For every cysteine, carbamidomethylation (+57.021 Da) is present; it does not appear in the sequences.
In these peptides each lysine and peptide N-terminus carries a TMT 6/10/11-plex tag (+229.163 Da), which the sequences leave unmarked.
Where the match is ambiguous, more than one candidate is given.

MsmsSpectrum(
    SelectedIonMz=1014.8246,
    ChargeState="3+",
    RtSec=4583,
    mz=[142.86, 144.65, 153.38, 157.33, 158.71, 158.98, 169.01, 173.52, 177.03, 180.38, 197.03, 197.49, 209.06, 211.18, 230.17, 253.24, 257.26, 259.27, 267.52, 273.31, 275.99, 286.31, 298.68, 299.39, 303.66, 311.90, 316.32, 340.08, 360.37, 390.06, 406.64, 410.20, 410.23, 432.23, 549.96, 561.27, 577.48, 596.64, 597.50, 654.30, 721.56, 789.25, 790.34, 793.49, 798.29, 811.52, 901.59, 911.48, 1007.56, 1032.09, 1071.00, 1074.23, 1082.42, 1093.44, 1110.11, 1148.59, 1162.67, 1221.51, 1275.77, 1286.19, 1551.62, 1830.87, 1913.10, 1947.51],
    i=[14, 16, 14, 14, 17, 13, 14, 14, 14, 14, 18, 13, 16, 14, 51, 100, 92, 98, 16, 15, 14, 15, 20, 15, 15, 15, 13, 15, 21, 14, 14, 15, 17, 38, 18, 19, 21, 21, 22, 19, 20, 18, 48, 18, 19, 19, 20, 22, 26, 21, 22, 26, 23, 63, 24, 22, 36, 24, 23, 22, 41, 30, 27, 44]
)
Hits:
1. SDENDTSDQSGADSEIDEQGKK: 90%
Chemical formula: C114[13C]12H203N30[15N]3O53 | Calculated mass: 3041.4518 Da | Mass error: +0.1 ppm | Explained intensity: 24% | Cleavages seen: 8 of 21 | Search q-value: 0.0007 | Species: Mytilus galloprovincialis | Measured neutral mass: 3041.452 Da
Ions assigned: y6 at 1162.67; y7 at 1275.77; y13^2 at 911.48; b2 at 432.23; b3 at 561.27; b5 at 790.34; b8 at 1093.44; b9 at 1221.51; b13 at 1551.62; y4-NH3 at 901.59; tag ion at 230.17

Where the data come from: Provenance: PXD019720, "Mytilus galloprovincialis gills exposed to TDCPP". Sample organism: Mytilus galloprovincialis. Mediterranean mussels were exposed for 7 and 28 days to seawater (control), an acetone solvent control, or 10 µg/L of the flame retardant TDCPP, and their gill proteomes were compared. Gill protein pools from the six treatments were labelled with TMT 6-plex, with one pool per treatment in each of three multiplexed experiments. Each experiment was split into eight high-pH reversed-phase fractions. Sample details: run type: fraction series; material: gills; mixed conditions: control, solvent control (acetone) and TDCPP 10 µg/L at 7 and 28 days; extract: high pH reversed-phase peptide fraction; fraction: fraction 1. Protease used: trypsin. Instrument | LTQ Orbitrap Elite.